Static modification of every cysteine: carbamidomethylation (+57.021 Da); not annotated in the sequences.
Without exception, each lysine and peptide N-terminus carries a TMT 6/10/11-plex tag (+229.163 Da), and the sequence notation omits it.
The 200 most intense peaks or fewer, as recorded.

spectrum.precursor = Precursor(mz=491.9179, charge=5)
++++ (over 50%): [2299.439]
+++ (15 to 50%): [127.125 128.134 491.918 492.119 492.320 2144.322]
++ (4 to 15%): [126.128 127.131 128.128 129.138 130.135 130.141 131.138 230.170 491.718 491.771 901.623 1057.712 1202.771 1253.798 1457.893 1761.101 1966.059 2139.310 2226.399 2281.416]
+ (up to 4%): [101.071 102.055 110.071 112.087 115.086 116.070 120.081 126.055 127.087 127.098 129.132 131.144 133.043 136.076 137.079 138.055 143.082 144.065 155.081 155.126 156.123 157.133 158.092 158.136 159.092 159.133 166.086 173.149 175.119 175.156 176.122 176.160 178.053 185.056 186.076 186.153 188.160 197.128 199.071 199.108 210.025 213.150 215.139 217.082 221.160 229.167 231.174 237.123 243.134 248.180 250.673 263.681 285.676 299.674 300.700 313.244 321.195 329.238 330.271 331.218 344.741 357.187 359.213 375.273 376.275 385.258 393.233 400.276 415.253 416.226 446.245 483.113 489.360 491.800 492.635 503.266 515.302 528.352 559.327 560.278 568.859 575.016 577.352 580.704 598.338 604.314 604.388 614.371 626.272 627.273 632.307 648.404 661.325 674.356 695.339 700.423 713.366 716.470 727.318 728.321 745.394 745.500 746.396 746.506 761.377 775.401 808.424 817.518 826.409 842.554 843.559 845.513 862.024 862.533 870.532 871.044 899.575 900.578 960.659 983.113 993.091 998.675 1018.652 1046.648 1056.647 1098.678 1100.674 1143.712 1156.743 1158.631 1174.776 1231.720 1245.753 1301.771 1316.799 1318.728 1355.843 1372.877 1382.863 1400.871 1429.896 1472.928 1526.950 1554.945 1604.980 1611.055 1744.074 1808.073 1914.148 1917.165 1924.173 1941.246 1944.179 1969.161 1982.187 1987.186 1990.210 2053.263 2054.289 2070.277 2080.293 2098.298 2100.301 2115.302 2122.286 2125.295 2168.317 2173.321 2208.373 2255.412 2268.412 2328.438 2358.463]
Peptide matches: {"EKEKPTGPPAKK": 0.90}
Modified residues: only the fixed ones
Formula: C98[13C]20H200N21[15N]5O28
Mass error: -0.7 ppm
Bonds covered: 10 of 11
Protein: Allograft inflammatory factor 1 (AIF1, P55008)
Species: Homo sapiens
Observed mass: 2454.553 Da
Residues the ladder does not order: P9-A10
Peak assignments: 491.918 = p 5+, 492.119 = p 5+ isotope, 128.134 = reporter, 127.125 = reporter, 492.320 = p 5+ 2nd isotope, 128.128 = reporter, 130.135 = reporter, 230.170 = tag ion, 1457.893 = b(7), 127.131 = reporter, 1253.798 = y(8), 129.138 = reporter, 126.128 = reporter, 130.141 = reporter, 1202.771 = b(4), 901.623 = y(4), 131.138 = reporter, 376.275 = y(1), 998.675 = y(5), 131.144 = reporter, 1174.776 = a(4), 845.513 = b(3), 528.352 = y(6) 2+, 1400.871 = b(6), 1611.055 = y(9), 1554.945 = b(8), 1372.877 = a(6), 1156.743 = y(7), 1429.896 = a(7), 1526.950 = a(8), 102.055 = imm(E), 129.132 = reporter, 231.174 = tag ion isotope, 817.518 = a(3), 716.470 = b(2), 575.016 = b(10) 3+, 580.704 = y(10) 3+, 359.213 = b(1), 2080.293 = b(11), 331.218 = a(1), 1382.863 = b(6)-H2O, 862.024 = b(10) 2+

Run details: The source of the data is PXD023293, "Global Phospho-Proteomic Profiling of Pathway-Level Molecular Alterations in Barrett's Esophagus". This one is from Homo sapiens. Sample conditions: material: esophageal biopsy; multiplexed: Barrett's esophagus, paired adjacent normal and non-Barrett's control biopsies. Enzyme used for proteolysis: trypsin. Note that the instrument was Q Exactive HF-X. Processing: isotope clusters collapsed and converted to charge 1; other peaks left as measured.